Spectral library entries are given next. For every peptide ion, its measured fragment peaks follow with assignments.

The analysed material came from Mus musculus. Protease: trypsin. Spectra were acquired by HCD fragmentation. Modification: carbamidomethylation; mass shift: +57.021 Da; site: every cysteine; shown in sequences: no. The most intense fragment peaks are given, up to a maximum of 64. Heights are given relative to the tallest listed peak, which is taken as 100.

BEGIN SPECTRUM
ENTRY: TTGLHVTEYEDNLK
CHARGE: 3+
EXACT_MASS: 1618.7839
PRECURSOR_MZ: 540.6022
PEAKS
102.055 12 "imm. E"
110.072 81 "imm. H"
112.076 19
119.049 3
129.102 32 "y1-18"
130.086 100 "y1-17"
136.076 49 "imm. Y"
138.066 3
140.071 4
147.113 30 "y1"
157.097 28
159.076 8 "internal TG"
175.108 44 "a2"
183.113 3
185.092 7 "b2-18"
200.139 5
203.103 20 "b2"
209.140 19 "internal HV-28"
230.077 9 "internal DN"
231.098 6 "internal TE"
237.135 22 "internal HV"
242.186 3 "y2-18"
246.181 5
247.108 4
251.150 6 "internal LH"
260.197 11 "y2"
265.118 6 "internal EY-28"
290.161 25
293.113 9 "internal EY"
308.172 50 "internal GLH"
315.671 4
341.109 6 "internal EDN-18"
357.213 8 "y3-17"
359.120 7 "internal EDN"
374.240 17 "y3"
379.245 4
381.224 8
391.209 5
407.240 9 "internal GLHV"
408.140 5 "internal YED"
409.219 13 "internal TGLH"
419.203 3
420.235 5
448.230 7
472.240 5 "y4-17"
480.293 5
482.272 4 "a5"
489.267 18 "y4"
492.257 4 "b5-18"
504.266 3
508.288 12
510.266 7 "b5"
522.184 4 "internal YEDN"
591.325 4 "b6-18"
600.299 6 "y5-18"
609.335 6 "b6"
618.309 17 "y5"
624.299 8 "y10^2"
637.331 3
781.372 18 "y6"
892.402 3 "y7-18"
910.415 8 "y7"
1011.463 27 "y8"
1110.532 12 "y9"
END SPECTRUM
Confidence: almost certain